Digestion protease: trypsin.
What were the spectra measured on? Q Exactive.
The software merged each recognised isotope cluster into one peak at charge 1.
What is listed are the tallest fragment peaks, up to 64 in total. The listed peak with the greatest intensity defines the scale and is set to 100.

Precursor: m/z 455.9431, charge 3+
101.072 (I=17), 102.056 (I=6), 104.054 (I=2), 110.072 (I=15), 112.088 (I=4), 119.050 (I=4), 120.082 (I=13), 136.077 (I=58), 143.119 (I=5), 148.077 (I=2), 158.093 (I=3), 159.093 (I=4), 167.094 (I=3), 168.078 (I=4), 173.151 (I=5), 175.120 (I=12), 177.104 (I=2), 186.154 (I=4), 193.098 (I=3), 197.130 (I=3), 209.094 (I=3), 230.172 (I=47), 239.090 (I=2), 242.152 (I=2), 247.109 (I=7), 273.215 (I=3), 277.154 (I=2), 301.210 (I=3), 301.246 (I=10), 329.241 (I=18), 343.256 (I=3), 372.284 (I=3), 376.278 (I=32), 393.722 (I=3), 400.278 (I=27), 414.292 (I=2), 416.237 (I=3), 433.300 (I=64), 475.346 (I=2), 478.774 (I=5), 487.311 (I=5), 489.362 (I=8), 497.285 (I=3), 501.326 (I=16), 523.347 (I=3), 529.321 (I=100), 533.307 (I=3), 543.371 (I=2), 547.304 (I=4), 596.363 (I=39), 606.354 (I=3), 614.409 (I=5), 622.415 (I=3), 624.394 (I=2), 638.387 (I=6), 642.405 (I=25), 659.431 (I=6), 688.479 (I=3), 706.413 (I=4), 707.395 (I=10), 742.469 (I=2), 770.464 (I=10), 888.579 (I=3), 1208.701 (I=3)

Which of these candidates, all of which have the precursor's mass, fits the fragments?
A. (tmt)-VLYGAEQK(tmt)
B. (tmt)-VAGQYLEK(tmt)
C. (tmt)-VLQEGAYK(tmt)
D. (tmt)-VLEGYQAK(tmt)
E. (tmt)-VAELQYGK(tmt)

E. Matched b and y ions stand at 2 for A, 3 for B, 2 for C, 2 for D and 8 for E.

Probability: 0.99
Annotation: 101.072 -> imm. Q | 102.056 -> imm. E | 136.077 -> imm. Y | 230.172 -> whole tag | 242.152 -> internal LQ | 301.246 -> a1 | 329.241 -> b1 | 372.284 -> a2 | 376.278 -> y1 | 400.278 -> b2 | 433.300 -> y2 | 501.326 -> a3 | 529.321 -> b3 | 596.363 -> y3 | 614.409 -> a4 | 624.394 -> b4-H2O | 642.405 -> b4 | 706.413 -> y4-H2O | 707.395 -> y4-NH3 | 742.469 -> a5 | 770.464 -> b5